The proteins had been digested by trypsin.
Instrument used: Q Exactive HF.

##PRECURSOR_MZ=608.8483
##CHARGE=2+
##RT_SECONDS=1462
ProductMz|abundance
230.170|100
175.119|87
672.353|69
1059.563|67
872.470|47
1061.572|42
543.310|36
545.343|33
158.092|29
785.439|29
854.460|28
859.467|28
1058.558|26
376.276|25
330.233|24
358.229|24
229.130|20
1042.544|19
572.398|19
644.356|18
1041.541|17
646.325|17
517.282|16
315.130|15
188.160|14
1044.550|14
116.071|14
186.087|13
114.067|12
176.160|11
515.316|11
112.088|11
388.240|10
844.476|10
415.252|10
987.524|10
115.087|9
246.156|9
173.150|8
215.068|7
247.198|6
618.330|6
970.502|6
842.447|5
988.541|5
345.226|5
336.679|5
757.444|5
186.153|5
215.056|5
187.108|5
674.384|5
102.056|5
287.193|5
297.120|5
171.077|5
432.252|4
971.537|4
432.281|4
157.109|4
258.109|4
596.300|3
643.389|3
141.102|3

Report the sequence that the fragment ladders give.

The uncharged mass of the precursor at m/z 608.8483 (2+) is 1215.682 Da.

y fragments, read from the C-terminus, starting with one water and one proton (19.018):
y1 175.119: +156.101 = R
y2 246.156: +71.037 = A
y3 345.226: +99.070 = V
y4 432.252: +87.026 = S
y5 545.343: +113.091 = L/I
y6 674.384: +129.041 = E
y8 859.467: +185.083 = possibly A + N, or G + Q (order not shown)
Intact peptide (MH+) less the final y ion: 357.22 = Q with the terminal +229.16

The b-ion series, read from the N-terminus, with a start of 1.007 (one proton):
b1 358.229: +357.222 = Q with the terminal +229.16
b2 415.252: +57.023 = G
b3 543.310: +128.058 = Q
b4 672.353: +129.043 = E
b5 785.439: +113.086 = L/I
b6 872.470: +87.031 = S
b7 971.537: +99.067 = V
From: last b ion; to: whole peptide (MH+ - H2O); difference: 227.14 = possibly A + R, or L/I + N, or Q + V (order not shown)

The spectrum is assigned to [TMT6plex]-QGQELSVAR, calculated mass 1215.677 Da. The steps do not tell L from I, so the letters chosen there are not shown by the ladders.

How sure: secure
Marked peaks: 175.119 -> y1, 246.156 -> y2, 345.226 -> y3, 432.252 -> y4, 545.343 -> y5, 674.384 -> y6, 859.467 -> y8, 358.229 -> b1, 415.252 -> b2, 543.310 -> b3, 672.353 -> b4, 785.439 -> b5, 872.470 -> b6, 971.537 -> b7, 157.109 -> y1-H2O, 158.092 -> y1-NH3, 229.130 -> y2-NH3, 842.447 -> y8-NH3, 854.460 -> b6-H2O, 330.233 -> a1, 515.316 -> a3, 644.356 -> a4, 757.444 -> a5, 844.476 -> a6, 186.087 -> GQ internal, 187.108 -> SV internal, 258.109 -> QE internal, 297.120 -> GQE-H2O internal, 315.130 -> GQE internal, 102.056 -> imm(E), 112.088 -> imm(R-NH3), 230.170 -> intact tag